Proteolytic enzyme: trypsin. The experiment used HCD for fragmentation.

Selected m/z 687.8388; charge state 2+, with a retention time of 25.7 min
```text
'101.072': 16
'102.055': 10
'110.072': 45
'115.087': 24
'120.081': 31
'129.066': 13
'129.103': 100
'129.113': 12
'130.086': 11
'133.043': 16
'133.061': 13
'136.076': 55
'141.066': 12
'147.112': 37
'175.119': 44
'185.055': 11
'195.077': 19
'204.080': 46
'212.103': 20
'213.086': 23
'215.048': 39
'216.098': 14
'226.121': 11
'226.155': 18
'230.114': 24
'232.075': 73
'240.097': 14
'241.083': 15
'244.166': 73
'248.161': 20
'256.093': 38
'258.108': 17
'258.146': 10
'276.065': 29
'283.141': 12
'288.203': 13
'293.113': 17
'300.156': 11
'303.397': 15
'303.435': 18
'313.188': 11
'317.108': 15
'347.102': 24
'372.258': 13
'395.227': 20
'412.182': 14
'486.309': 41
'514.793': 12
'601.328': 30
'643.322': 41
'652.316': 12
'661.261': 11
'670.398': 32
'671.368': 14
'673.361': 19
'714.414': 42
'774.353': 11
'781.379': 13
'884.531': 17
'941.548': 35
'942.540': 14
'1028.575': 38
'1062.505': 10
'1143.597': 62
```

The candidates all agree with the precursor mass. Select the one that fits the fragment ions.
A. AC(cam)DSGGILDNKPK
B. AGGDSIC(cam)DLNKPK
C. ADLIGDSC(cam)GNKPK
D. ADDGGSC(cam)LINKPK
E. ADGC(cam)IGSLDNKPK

Select A (AC(cam)DSGGILDNKPK). The b and y ion matches total 16 for A, 8 for B, 6 for C, 5 for D and 9 for E.

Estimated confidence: near certain
Peak identities: y1-H2O at 129.103; b2 at 232.075; y2 at 244.166; y11 at 1143.597; a2 at 204.080; y6 at 714.414; y12-H2O++ at 643.322; y4 at 486.309; y10 at 1028.575; y1 at 147.112; y9 at 941.548; y5 at 601.328; b3 at 347.102; y2-H2O at 226.155; y8 at 884.531; immonium C(cam) at 133.043; int(DSGG) at 317.108; y3 at 372.258; y12++ at 652.316; y10++ at 514.793; y1-NH3 at 130.086; b8 at 774.353; b7 at 661.261